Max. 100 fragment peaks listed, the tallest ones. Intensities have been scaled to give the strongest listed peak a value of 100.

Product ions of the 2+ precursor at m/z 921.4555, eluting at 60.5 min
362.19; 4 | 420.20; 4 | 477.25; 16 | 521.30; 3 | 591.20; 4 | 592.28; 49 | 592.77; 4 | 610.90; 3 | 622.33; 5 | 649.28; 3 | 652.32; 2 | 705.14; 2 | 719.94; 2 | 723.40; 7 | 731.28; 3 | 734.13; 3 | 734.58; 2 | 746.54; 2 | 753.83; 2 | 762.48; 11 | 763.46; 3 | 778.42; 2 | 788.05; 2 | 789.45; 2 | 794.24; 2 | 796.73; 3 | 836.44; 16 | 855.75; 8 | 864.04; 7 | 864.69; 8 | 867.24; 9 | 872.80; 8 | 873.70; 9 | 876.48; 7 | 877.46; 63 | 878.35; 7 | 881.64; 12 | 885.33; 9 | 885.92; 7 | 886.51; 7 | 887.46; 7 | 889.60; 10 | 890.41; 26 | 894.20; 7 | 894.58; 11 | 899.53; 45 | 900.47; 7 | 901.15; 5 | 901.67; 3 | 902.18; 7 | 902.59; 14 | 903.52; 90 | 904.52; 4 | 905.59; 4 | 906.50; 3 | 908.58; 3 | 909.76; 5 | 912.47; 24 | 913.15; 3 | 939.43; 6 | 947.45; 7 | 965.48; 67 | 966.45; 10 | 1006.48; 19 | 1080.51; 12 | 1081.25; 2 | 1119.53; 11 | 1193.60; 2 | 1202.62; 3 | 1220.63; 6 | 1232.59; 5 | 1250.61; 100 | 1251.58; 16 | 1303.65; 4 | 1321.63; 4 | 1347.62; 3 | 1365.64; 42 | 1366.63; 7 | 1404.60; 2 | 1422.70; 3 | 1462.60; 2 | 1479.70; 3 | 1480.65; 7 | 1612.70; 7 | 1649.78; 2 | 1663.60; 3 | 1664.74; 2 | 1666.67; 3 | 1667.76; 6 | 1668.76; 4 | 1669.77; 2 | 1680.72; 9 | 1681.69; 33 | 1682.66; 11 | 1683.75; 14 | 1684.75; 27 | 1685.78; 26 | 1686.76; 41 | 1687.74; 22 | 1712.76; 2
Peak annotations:
y4: 420.20
y5 +T: 521.30
y6 +T: 622.33
y7 +T: 723.40
y8 +L: 836.44
y9 +E: 965.48
y10 +D: 1080.51
y11 +L: 1193.60
y12 +G: 1250.61
y13 +D: 1365.64
y14 +D: 1480.65
b1 +[TMTpro]-G: 362.19
b2 +D: 477.25
b3 +D: 592.28
b4 +G: 649.28
b5 +L: 762.48
b6 +D: 877.46
b7 +E: 1006.48
b8 +L: 1119.53
b9 +T: 1220.63
b10 +T: 1321.63
b11 +T: 1422.70
b12 +G: 1479.70
b14 +TS: 1667.76
y9-H2O: 947.45
y12-H2O: 1232.59
y13-H2O: 1347.62
b9-H2O: 1202.62
b10-H2O: 1303.65
b11-H2O: 1404.60
b14-H2O: 1649.78
precursor-H2O 2+: 912.47
b5 isotope: 763.46
b6 isotope: 878.35
y9 isotope: 966.45
y12 isotope: 1251.58
y13 isotope: 1366.63
b14 isotope: 1668.76
Candidates: {"[TMTpro]-GDDGLDELTTTGTSR": "confident"}
Chemical formula: C68[13C]7H125N19[15N]2O32 | Error: -0.6 ppm | Backbone bonds with an ion: 13 of 14 | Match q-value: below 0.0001 | Protein match: Anthranilate phosphoribosyltransferase (trpD, A0A291Q5S6) | Residues: 233-247 | Protein's organism: Streptomyces formicae | Neutral mass: 1840.896 Da | Order not fixed by the main ion series: T13-S14

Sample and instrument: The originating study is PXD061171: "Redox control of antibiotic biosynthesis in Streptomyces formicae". The biological material was derived from Streptomyces formicae. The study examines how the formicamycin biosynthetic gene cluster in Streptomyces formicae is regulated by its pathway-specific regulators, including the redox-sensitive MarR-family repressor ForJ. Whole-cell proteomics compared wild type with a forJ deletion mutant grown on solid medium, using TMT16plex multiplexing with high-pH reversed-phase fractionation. Recorded for this sample: material: whole-cell biomass; medium: SFM agar; time: 5 days growth. Cleavage enzyme: trypsin. Acquisition: CID on Orbitrap Eclipse. Fragment tolerance: 0.5 m/z.